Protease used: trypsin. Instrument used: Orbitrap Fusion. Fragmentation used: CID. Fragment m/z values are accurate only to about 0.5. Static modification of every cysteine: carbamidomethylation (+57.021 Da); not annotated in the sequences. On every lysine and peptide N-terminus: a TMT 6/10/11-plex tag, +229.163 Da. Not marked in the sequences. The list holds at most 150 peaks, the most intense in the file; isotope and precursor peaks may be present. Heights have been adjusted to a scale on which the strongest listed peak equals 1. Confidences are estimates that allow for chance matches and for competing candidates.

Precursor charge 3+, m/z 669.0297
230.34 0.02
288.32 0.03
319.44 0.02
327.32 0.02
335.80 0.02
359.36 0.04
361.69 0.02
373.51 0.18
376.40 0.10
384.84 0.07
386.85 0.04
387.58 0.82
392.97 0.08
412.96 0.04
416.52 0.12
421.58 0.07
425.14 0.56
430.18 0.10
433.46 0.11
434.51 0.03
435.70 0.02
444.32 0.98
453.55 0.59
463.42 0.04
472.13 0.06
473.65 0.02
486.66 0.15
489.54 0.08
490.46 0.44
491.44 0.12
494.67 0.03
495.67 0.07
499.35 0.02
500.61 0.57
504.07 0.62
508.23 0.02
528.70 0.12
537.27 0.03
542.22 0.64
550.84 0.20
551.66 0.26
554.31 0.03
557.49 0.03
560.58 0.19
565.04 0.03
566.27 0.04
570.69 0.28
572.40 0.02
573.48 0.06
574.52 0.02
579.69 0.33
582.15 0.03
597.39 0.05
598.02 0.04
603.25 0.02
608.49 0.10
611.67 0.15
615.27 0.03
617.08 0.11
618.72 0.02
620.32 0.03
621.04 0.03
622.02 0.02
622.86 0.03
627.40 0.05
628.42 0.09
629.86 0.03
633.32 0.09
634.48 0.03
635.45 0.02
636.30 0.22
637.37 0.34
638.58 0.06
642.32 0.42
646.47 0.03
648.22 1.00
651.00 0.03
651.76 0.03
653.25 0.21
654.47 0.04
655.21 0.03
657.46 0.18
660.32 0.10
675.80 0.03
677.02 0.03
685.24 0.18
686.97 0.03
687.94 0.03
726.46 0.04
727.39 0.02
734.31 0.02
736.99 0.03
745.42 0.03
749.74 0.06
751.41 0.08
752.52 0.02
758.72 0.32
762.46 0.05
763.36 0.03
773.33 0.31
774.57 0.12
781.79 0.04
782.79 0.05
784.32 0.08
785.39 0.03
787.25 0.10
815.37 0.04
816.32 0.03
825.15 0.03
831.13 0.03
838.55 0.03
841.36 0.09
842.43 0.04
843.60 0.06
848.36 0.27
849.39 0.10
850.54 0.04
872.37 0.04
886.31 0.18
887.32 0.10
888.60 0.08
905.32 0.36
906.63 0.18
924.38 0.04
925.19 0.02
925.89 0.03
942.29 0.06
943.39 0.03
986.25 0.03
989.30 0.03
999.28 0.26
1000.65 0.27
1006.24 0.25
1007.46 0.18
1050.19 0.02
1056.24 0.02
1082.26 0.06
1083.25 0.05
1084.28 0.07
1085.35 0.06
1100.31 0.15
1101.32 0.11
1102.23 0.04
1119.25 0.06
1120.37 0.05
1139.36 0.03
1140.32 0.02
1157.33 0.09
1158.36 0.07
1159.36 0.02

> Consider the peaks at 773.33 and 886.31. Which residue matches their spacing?
They sit 112.98 apart, and that matches leucine or isoleucine (L/I) (residue mass 113.08).

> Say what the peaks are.
376.40 (y1 or y5^2), 387.58 (b4^2), 433.46 (y2), 434.51 (y2 iso1), 453.55 (y7^2), 490.46 (y3), 491.44 (y3 iso1), 504.07 (y8^2), 550.84 (b7^2), 560.58 (y9^2), 579.69 (b8^2), 617.08 (y10^2), 636.30 (b3), 637.37 (y4), 685.24 (y11^2 or b10^2), 751.41 (y5), 752.52 (y5 iso1), 758.72 (y12^2 or b11^2), 773.33 (b4), 787.25 (b12^2), 848.36 (y6), 849.39 (y6 iso1), 886.31 (b5), 887.32 (b5 iso1), 905.32 (y7)

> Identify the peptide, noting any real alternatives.
- QMFHIITGPNM[+15.9949]GGK: 99%